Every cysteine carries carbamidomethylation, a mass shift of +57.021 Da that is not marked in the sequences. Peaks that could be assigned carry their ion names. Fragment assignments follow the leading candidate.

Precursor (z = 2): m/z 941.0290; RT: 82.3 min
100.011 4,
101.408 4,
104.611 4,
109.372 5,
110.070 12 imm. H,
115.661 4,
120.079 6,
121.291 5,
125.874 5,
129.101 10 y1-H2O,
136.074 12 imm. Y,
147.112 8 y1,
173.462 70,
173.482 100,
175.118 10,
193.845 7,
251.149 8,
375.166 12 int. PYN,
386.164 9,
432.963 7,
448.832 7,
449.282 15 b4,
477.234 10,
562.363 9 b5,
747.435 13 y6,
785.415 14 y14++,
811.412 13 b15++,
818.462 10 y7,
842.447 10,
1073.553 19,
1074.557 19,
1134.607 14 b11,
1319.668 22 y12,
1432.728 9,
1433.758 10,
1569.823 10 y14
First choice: VVIHLTDGLDAPYNILK
Assignment confidence: highly likely
Formula: C87H141N21O25 | Share of listed intensity explained: 34% | Bonds covered: 7 of 16 | Order not fixed by the main ion series: V1-I3, T6-D10, P12-I15

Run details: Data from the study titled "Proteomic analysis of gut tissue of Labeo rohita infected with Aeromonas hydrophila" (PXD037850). The sample derives from Labeo rohita. Sample details: material: intestine tissue; treatment: vehicle (PBS injection); time: 48 hours post infection. Proteolytic enzyme: trypsin. Fragmentation: HCD; instrument: Orbitrap Fusion.